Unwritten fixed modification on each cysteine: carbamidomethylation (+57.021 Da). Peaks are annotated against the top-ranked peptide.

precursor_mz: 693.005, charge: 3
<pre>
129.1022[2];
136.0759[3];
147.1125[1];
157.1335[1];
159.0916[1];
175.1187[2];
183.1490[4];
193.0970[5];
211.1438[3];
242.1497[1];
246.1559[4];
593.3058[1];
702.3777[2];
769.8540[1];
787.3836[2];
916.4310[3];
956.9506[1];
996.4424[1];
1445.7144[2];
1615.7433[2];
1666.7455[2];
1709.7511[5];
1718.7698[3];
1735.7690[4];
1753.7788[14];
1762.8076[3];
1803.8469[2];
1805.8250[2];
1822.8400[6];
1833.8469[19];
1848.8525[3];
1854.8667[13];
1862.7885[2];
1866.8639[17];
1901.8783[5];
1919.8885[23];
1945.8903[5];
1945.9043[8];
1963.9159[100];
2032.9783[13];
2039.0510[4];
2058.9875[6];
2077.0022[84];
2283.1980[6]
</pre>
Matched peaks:
- y(1)+, 175.1187
- y(2)+, 246.1559
- y(5)+, 593.3058
- y(7)+, 787.3836
- y(13)++, 769.8540
- y(14)+, 1666.7455
- y(15)+, 1753.7788
- y(16)+, 1866.8639
- y(17)+, 1963.9159
- b(2)+, 211.1438
- b(16)++, 916.4310
- y(15)-H2O+, 1735.7690
- y(16)-H2O+, 1848.8525
- y(17)-H2O+, 1945.9043
- a(2)+, 183.1490
- precursor+, 2077.0022
- int LQ, 242.1497
Interpretation: IPLSQEEITLQGHAFEAR + a calcium ion in place of two protons (+37.947 Da) (site open), highly likely, 90%
Source protein: Methylcrotonoyl-CoA carboxylase subunit alpha, mitochondrial (MCCC1, Q96RQ3); Protein positions: 368-385; Species: Homo sapiens; Precursor neutral mass: 2075.993 Da

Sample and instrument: The sample comes from Homo sapiens. Recorded for this sample: strain: Jurkat T cells with Raji B cells; material: cell lysate; extract: Strep-Tactin affinity purification of PD-1 complexes. The protease used was trypsin. Mass spectrometer used: Orbitrap Fusion Lumos. Note that fragments of known charge are reported as if singly charged.